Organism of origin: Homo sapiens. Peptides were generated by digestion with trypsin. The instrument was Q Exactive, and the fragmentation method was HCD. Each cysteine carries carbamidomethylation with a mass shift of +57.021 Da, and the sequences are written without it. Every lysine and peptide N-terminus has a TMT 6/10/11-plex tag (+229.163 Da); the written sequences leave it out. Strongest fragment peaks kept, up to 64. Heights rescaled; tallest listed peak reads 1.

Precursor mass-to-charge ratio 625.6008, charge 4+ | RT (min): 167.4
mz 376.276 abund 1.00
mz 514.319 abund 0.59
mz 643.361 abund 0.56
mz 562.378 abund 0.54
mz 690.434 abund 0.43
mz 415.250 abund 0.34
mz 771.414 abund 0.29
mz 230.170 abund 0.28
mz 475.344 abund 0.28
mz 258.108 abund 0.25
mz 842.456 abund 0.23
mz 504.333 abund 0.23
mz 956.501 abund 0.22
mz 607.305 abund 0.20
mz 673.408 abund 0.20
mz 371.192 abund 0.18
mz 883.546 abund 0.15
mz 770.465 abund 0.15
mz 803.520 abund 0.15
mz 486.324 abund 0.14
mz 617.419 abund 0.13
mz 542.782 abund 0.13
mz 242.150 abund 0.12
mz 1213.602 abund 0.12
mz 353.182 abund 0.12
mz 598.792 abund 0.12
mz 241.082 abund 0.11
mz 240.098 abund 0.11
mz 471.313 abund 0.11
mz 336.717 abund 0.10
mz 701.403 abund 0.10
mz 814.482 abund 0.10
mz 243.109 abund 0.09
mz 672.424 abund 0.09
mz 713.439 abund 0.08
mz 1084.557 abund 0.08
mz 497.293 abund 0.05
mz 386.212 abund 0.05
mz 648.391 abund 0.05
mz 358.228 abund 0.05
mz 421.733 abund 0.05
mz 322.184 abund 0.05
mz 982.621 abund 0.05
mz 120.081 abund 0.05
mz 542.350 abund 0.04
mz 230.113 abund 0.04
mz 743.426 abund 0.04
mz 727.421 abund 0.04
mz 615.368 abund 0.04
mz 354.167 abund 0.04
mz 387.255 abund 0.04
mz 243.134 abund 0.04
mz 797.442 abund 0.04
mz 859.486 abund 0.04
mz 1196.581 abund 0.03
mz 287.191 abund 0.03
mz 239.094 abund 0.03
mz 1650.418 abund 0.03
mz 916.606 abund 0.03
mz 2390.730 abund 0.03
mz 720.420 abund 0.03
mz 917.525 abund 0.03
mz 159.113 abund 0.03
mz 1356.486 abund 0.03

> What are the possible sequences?
GQVEQANQELQELIQSVK, near certain, 99%

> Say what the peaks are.
y1+ at 376.276, y2+ at 475.344, y3+ at 562.378, y4+ at 690.434, y5+ at 803.520, y6+ at 916.606, b1+ at 287.191, b2+ at 415.250, b3+ at 514.319, b4+ at 643.361, b5+ at 771.414, b6+ at 842.456, b7+ at 956.501, b8+ at 1084.557, b9+ at 1213.602, y4-H2O+ at 672.424, y4-NH3+ at 673.408, y4-H2O++ at 336.717, b3-NH3+ at 497.293, b9-NH3+ at 1196.581, a2+ at 387.255, a3+ at 486.324, a4+ at 615.368, a5+ at 743.426, internal-EQ-CO at 230.113, internal-EQ-H2O at 240.098, internal-LQ at 242.150, internal-NQ at 243.109, internal-EL at 243.134, internal-EQ at 258.108, internal-QEL-H2O at 353.182, internal-QEL at 371.192, tag ion at 230.170

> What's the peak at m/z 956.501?
m/z 956.501 is labelled b7+, which refers to the first 7 residues (GQVEQAN), charge 1+.

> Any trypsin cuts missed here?
It has none.

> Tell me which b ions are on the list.
b1, b2, b3, b4, b5, b6, b7, b8 and b9.

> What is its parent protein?
Laminin subunit beta-2 (LAMB2, P55268), residues 1503 to 1520.